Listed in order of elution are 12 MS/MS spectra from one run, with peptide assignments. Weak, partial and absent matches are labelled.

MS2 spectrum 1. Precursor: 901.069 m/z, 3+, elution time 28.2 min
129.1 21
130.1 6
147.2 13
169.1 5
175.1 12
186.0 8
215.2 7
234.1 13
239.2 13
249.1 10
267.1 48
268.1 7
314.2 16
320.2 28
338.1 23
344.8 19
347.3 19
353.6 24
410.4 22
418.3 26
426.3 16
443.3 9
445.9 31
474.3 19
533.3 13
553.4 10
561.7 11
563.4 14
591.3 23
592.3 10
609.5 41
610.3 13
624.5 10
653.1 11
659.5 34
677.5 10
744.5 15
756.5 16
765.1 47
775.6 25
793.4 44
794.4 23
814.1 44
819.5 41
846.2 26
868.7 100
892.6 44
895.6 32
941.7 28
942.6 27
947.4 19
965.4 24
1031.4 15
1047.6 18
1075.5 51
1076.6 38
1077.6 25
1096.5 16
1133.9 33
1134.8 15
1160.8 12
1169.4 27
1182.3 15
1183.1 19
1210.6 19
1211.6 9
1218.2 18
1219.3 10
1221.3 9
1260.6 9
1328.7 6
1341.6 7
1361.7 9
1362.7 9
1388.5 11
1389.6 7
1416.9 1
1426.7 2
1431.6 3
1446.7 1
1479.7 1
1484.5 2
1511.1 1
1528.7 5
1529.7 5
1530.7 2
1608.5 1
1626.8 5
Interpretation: HEAPSSPLAGQPCGDDQNAS(+79.97)PSKLSK
How sure: probable, 90%
Alternative assignments: none
Modified residues: phosphorylation on S20
Peak identities: precursor-98^3 (868.7), b11 (1075.5), b2 (267.1), y15-98^2 or y14^2 (765.1), y15^2 (814.1), b6 (609.5), b8 (819.5), b11 13C (1076.6), y6 (659.5), y23-98^2 or y22^2 (1133.9), b9^2 (445.9), b3-18 (320.2), y24-98^2 or b23-18^2 (1169.4), b17^2 (846.2), b6-18 (591.3), b3 (338.1), b8^2 (410.4), y1-18 (129.1), b10^2 (474.3), y3 (347.3), b10 (947.4), y24^2 (1218.2), y14-18^2 or y22^3 (756.5), y1 (147.2), b6 13C (610.3), y2 (234.1), a2 (239.2), b6-18 13C (592.3), b2-18 (249.1), y13-98 (1328.7), y15-98 (1528.7), y15 (1626.8), y14-98 (1431.6), y13 (1426.7)

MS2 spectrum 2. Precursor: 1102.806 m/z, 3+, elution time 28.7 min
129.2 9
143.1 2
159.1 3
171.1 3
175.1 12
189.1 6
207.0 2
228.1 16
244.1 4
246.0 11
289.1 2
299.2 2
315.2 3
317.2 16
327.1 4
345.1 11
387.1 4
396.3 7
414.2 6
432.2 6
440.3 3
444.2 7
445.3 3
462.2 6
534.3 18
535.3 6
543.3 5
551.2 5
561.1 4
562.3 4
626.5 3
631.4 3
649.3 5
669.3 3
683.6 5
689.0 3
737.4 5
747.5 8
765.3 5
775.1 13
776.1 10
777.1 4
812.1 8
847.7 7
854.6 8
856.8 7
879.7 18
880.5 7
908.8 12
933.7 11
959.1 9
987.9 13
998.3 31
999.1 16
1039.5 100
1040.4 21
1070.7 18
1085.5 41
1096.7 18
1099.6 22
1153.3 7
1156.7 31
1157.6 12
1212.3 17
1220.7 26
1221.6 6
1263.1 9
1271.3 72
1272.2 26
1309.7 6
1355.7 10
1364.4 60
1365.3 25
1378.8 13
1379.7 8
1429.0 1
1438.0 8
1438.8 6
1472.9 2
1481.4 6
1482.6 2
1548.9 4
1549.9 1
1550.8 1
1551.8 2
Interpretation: STGVSFWTQDSDENEQERQ(+0.98)SDTEDGSSKR
How sure: possible, 45%
Alternative assignments: STGVSFWTQDSDENEQ(+0.98)ERQSDTEDGSSKR - unlikely, 25%; STGVSFWTQDSDEN(+0.98)EQERQSDTEDGSSKR - unlikely, 20%
Same sequence; the site is what is uncertain.
Peak identities (first sequence): y22^2 (1271.3), y23^2 (1364.4), y20^2 or b20^2 (1156.7), y17^2 (998.3), y19^2 (1099.6), y5 (534.3), y8 (879.7), y21-18^2 (1212.3), a4 (317.2), b3-18 (228.1), y1 (175.1), b3 (246.0), b4 (345.1), y23-18^2 (1355.7), y24^3 (959.1), y24^2 (1438.0), b7-18 (747.5), y8 13C (880.5), y5 13C (535.3), b5-18 (414.2), b2 (189.1), b5 (432.2), a7 (737.4), y6 (649.3), b7 (765.3), b4-18 (327.1), W immonium (159.1), y8^2 (440.3), b2-18 (171.1), y6-18 (631.4)

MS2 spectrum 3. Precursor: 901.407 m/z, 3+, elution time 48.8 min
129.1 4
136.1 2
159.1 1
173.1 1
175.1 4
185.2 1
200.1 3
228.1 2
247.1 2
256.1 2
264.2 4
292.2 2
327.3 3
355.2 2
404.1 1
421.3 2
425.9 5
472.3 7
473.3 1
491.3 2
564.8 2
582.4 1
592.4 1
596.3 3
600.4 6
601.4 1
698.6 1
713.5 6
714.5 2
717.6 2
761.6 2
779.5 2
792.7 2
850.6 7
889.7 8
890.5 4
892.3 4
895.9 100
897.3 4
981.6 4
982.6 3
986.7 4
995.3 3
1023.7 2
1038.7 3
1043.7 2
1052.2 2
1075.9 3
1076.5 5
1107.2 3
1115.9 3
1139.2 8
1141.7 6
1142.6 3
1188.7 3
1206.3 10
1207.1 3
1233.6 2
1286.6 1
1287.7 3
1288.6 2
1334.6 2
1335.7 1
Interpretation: QYEM(+15.99)GE(-18.01)CTRGGFCNFMHLKPISR
How sure: unlikely, 15%
Alternative assignments: QYEM(+15.99)GECT(-18.01)RGGFCNFMHLKPISR - unlikely, 15%; none of these - likely, 70%
Same sequence; the site is what is uncertain.
Peak identities (first sequence): y21^2 (1206.3), y7 (850.6), y4 (472.3), y6 (713.5), y20^2 (1141.7), y5 (600.4), y7^2 (425.9), a2 (264.2), y8 (981.6), y1 (175.1), b17^2 (995.3), b19^2 (1115.9), y22^2 (1287.7), y6 13C (714.5), b2 (292.2), Y immonium (136.1), y4 13C (473.3), y5 13C (601.4)

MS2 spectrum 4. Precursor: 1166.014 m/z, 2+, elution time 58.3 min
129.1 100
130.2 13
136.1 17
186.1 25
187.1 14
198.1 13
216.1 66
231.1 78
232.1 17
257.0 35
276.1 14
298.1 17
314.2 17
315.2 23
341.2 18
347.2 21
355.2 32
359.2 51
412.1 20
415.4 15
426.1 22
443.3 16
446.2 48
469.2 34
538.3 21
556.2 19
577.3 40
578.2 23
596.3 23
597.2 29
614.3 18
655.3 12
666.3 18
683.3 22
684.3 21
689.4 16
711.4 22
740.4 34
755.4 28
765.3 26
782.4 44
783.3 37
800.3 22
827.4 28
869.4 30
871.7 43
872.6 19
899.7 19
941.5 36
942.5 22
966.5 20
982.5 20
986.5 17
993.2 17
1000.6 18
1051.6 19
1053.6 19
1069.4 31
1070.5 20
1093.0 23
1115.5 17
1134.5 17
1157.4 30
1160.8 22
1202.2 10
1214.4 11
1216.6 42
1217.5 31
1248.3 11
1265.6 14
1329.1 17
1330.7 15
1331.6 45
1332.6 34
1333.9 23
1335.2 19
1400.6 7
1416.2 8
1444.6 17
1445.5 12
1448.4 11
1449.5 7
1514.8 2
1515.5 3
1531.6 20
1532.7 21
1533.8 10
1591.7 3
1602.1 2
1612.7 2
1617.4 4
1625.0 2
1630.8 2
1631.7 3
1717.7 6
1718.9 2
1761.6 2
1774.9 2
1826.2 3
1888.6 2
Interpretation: GAQGEGNSVSLDFQNSYMSKPD
How sure: confident, 99%
Alternative assignments: none
Modified residues: none
Peak identities: b2 (129.1), y2 (231.1), y3 (359.2), y4 (446.2), y11 (1331.6), b9-18 (782.4), y10 (1216.6), y5 (577.3), y8 (941.5), b3 (257.0), y11 13C (1332.6), y6 (740.4), y10 13C (1217.5), y9 (1069.4), precursor-18^2 (1157.4), b10-18 (869.4), b7-17 (597.2), y7 (827.4), b7-18 (596.3), b5-17 (426.1), b8-18 (683.3), y8 13C (942.5), b9 (800.3), y13 13C (1532.7), b11-18 (982.5), y13 (1531.6), y9 13C (1070.5), y3-18 (341.2), y11^2 (666.3), b11 (1000.6), b7 (614.3), Y immonium (136.1), b4 (314.2), b12 (1115.5), y12 (1444.6), b5 (443.3), y12 13C (1445.5), y15 (1717.7), b16 (1591.7), y14 (1630.8), y14-18 (1612.7)

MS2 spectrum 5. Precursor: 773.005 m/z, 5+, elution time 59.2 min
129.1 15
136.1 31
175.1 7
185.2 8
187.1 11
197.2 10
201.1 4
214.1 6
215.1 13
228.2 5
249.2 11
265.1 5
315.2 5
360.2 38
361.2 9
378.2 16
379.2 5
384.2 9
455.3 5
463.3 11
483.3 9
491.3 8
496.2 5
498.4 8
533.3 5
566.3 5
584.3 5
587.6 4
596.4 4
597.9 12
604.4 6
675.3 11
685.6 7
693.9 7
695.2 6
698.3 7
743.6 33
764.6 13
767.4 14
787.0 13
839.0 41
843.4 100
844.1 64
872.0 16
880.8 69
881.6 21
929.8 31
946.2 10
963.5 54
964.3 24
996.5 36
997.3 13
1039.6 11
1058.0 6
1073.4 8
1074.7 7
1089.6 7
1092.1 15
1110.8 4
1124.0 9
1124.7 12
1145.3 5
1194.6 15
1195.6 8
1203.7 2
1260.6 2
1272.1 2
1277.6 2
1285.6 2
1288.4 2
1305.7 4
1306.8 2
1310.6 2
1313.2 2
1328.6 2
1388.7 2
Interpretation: ITYIPGTQVTFPPRPYNAASLSPGHPTHLAAAASAER picked at isotope +1
How sure: confident, 98%
Alternative assignments: none
Modified residues: none
Peak identities: y17^2 (843.4), y26^3 (880.8), y28^3 (963.5), b3-18 (360.2), y10 (996.5), y15^2 (743.6), Y immonium (136.1), y27^3 (929.8), b3 (378.2), y12 (1194.6), b2 (215.1), y10 13C (997.3), y12^2 (597.9), y7 (675.3), a4 (463.3), a2 (187.1), b2-18 (197.2), y33^3 (1124.0), b3-18 13C (361.2), b4 (491.3), y12 13C (1195.6), y1 (175.1), b10 (1074.7), y6 (604.4), y5 (533.3), b3 13C (379.2), b11-18 (1203.7), y14 (1388.7)

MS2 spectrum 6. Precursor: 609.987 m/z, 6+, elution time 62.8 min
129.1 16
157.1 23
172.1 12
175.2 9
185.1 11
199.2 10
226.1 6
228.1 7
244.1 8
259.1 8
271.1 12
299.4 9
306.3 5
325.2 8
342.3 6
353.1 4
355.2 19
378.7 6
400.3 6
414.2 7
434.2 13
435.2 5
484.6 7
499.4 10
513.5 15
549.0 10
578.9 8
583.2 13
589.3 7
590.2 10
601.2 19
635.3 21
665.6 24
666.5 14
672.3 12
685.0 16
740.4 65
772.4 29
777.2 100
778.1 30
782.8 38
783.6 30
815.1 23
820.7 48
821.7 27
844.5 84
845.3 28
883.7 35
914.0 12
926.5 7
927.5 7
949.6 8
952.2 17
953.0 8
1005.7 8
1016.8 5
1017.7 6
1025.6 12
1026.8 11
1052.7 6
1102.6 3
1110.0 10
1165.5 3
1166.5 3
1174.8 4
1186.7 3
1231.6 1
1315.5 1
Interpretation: VGDKLLEVNGVALQDAEHHEAVEALRGAGAAVQMR picked at isotope +1
How sure: likely, 75%
Alternative assignments: VGDKLLEVNGVALQDAEHHEAVEALRGAGAAVQ(+0.98)MR - unlikely, 10%; none of these - unlikely, 15%
Peak identities (first sequence): y24^3 (844.5), y21^3 (740.4), y23^3 (820.7), y22^3 (782.8), y17^2 (883.7), y13^2 (665.6), y16^2 (815.1), b2 (157.1), y18^3 (635.3), y18^2 (952.2), a2 (129.1), b10^2 or b5 (513.5), y3 (434.2), b10 (1025.6), y21^2 (1110.0), y1 (175.2), a3 (244.1), b4 (400.3), b30^3 (1017.7), y2 (306.3)

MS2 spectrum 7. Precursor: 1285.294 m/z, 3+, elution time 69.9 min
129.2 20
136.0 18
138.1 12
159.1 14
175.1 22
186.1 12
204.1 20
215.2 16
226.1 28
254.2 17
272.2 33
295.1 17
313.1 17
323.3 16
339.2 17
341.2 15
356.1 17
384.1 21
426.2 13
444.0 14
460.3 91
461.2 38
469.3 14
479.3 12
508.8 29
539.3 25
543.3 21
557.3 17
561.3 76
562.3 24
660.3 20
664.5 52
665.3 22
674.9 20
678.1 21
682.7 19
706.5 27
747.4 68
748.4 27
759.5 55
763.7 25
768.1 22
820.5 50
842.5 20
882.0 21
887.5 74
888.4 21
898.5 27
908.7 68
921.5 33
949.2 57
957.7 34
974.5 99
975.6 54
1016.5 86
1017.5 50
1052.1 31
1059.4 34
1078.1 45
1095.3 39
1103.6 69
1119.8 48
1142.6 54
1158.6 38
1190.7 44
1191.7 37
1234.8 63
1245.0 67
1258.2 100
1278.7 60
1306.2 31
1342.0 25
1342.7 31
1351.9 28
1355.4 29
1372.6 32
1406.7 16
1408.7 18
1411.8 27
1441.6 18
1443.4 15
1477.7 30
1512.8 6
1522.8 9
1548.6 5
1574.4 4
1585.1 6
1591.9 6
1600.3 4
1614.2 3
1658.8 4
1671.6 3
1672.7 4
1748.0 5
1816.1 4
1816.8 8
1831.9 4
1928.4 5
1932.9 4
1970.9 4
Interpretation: RDISASEGASPASLM(+15.99)AMGTTSPQLSLSSSPTASVTPSTR picked at isotope +1
How sure: possible, 55%
Alternative assignments: RDISASEGASPASLMAM(+15.99)GTTSPQLSLSSSPTASVTPSTR picked at isotope +1 - unlikely, 35%
Same sequence; the site is what is uncertain.
Peak identities (first sequence): b10 (974.5), y4 (460.3), y10 (1016.5), y5 (561.3), b9 (887.5), y11 (1103.6), y7 (747.4), y18^2 (908.7), b7 (759.5), b12 (1142.6), b10 13C (975.6), y10 13C (1017.5), y12 (1190.7), y4 13C (461.2), y12 13C (1191.7), b2 (272.2), b14 (1342.7), y15 (1477.7), y10^2 (508.8), y7 13C (748.4), y5 13C (562.3), y1 (175.1), b9 13C (888.4), b5 or y5-18 (543.3), y6 (660.3), a1 (129.2), b2-18 (254.2), y18 (1816.1), b19-18 (1831.9), b20-18 (1932.9)

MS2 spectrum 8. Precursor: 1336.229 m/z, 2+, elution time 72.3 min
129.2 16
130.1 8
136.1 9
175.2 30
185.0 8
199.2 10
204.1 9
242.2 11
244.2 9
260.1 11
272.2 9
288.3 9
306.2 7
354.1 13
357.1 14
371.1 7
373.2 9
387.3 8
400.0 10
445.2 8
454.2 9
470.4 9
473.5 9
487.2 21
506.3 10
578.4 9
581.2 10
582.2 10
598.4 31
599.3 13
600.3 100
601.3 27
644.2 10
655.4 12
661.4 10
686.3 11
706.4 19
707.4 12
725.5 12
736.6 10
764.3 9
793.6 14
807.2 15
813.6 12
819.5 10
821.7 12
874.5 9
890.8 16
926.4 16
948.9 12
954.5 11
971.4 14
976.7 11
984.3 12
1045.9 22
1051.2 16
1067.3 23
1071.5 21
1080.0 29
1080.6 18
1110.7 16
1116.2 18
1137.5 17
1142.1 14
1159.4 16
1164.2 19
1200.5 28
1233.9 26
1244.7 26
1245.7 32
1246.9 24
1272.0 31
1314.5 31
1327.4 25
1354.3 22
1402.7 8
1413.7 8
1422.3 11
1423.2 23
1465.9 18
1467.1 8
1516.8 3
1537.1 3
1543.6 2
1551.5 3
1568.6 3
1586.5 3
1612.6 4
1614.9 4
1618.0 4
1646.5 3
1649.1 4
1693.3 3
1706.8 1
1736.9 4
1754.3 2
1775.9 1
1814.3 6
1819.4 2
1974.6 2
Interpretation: LLTPSPPLPEPERVVTSAADIPQSR picked at isotope +1
How sure: confident, 99%
Alternative assignments: none
Modified residues: none
Peak identities: y5 (600.3), b12 (1272.0), y1 (175.2), y5 13C (601.3), y4 (487.2), b7 (706.4), y9-18 or y17^2 (926.4), y15^2 or b15^2 (813.6), a2 (199.2), b8 (819.5), y2-18 (244.2), y3-17 (373.2), y4-17 (470.4), b17 (1814.3), y16-18 (1736.9)

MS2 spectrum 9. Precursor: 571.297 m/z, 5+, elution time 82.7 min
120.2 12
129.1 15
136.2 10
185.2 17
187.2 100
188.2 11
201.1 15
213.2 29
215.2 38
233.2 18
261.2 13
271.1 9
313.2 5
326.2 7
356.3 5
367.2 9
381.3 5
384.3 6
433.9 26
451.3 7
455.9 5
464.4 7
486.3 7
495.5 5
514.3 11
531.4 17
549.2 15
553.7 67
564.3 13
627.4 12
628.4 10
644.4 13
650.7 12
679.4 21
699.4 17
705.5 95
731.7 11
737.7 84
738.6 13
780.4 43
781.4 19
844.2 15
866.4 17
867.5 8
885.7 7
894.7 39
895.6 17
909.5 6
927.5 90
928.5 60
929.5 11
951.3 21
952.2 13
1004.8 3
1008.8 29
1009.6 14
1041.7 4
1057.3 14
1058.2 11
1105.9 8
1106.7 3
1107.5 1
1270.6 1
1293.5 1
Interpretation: none found

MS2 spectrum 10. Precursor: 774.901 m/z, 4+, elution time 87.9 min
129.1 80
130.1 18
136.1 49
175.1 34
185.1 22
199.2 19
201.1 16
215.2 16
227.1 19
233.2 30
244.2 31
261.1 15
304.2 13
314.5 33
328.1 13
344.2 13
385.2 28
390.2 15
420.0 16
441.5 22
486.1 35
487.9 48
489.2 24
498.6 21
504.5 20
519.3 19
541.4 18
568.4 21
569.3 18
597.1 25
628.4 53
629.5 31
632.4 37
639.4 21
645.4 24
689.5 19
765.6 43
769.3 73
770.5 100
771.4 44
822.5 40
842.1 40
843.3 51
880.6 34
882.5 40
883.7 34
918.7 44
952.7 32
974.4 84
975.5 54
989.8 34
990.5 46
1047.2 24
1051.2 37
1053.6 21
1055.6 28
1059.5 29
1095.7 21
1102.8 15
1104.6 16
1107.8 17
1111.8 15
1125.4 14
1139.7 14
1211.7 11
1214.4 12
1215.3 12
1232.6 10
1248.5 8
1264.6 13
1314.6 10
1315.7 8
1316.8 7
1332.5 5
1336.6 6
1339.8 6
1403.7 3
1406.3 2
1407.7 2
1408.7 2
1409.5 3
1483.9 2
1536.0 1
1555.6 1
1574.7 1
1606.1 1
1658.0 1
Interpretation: KTLLIVSHDQGFLDDVCTDIIHLDTQR picked at isotope +1
How sure: confident, 99%
Alternative assignments: none
Modified residues: none
Peak identities: precursor-18^4 (770.5), y6 (769.3), y22^3 (843.3), y24^3 (918.7), y7 (882.5), y14^2 (822.5), b15^2 (842.1), b19^2 (1051.2), y5 (632.4), y1 (175.1), y16^2 (952.7), y6^2 (385.2), b11^2 (597.1), y8^2 (498.6), b10^2 (568.4), b9^2 or y13-18^3 (504.5), y4 (519.3), a5 (541.4), b20^2 (1107.8), y19^2 (1102.8), y21^2 (1214.4), y10 (1211.7), b22^2 (1232.6), y11 (1314.6), y11 13C (1315.7), b12 (1339.8)

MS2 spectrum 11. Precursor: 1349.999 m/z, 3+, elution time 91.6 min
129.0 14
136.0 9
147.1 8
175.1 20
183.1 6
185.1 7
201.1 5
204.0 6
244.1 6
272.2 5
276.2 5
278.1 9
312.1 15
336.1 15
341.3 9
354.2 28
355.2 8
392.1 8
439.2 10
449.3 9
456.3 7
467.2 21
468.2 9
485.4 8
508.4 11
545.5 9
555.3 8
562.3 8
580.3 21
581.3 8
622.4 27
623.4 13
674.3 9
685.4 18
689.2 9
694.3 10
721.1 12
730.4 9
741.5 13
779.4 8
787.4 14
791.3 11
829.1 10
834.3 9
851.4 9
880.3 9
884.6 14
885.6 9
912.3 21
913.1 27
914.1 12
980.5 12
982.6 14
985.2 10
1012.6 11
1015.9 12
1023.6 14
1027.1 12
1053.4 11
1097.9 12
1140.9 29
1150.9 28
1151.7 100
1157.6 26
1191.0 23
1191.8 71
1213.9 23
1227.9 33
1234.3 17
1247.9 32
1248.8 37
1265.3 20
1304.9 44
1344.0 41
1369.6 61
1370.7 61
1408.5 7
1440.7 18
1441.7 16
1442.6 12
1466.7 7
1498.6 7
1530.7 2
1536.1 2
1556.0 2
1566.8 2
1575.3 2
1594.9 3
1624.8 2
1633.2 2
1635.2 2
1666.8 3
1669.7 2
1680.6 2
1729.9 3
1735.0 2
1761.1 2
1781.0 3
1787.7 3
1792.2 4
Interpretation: unknown

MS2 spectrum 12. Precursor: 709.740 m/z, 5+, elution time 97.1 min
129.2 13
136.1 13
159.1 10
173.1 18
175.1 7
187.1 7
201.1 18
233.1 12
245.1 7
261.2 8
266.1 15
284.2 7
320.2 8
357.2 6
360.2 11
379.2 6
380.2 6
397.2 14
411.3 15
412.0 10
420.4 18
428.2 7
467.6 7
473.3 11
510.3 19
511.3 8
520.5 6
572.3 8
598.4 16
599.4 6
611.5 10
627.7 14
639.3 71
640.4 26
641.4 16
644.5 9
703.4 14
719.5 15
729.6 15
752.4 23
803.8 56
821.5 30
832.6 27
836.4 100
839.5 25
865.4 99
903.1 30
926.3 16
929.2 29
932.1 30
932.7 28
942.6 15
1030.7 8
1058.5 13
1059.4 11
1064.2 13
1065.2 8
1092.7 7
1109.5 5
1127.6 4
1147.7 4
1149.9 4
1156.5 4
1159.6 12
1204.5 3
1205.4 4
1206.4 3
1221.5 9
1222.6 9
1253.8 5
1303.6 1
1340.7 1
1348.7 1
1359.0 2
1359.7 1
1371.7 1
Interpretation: HQMLEISLS(+79.97)PDSPLKVLMSHYEEAMGLSGHK
How sure: possible, 40%
Alternative assignments: HQMLEISLSPDS(+79.97)PLKVLMSHYEEAMGLSGHK - possible, 40%; HQMLEISLSPDSPLKVLMS(+79.97)HYEEAMGLSGHK - unlikely, 10%; none of these - unlikely, 10%
Same sequence; the site is what is uncertain.
Peak identities (first sequence): y15-18^2 (836.4), y23^3 (865.4), b5 (639.3), y22-18^3 or y22-17^3 (803.8), b7-18 (821.5), y25^3 (932.1), y24^3 (903.1), b5 13C (640.4), b7 (839.5), b6 (752.4), b4 (510.3), b7^2 (420.4), y6 (598.4), b2 (266.1), y4-17 or b7-18^2 (411.3), b3 (397.2), y19^2 (1064.2), y10 (1058.5), Y immonium (136.1), y1-18 (129.2), y11^2 (611.5), y11 (1221.5), y11 13C (1222.6), b5^2 (320.2), y2 (284.2), y4 (428.2), b3-18 (379.2), y6 13C (599.4), b24-98^2 (1359.7)

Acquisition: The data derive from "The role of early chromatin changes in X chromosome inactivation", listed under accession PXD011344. Species of origin: Mus musculus. The study examines the order of chromatin and transcription changes during X chromosome loss of activity, induced by doxycycline-driven Xist expression in female mouse embryonic stem cells. To find HDAC3 interaction partners, anti-FLAG immunoprecipitations from endogenously 3xFLAG-tagged HDAC3 cells were compared with untagged parental cells by label-free mass spectrometry, in five replicates each. The digest was prepared with trypsin. Spectra from Orbitrap Fusion, fragmentation method HCD. The fragment scans are low resolution (about ±0.5 m/z).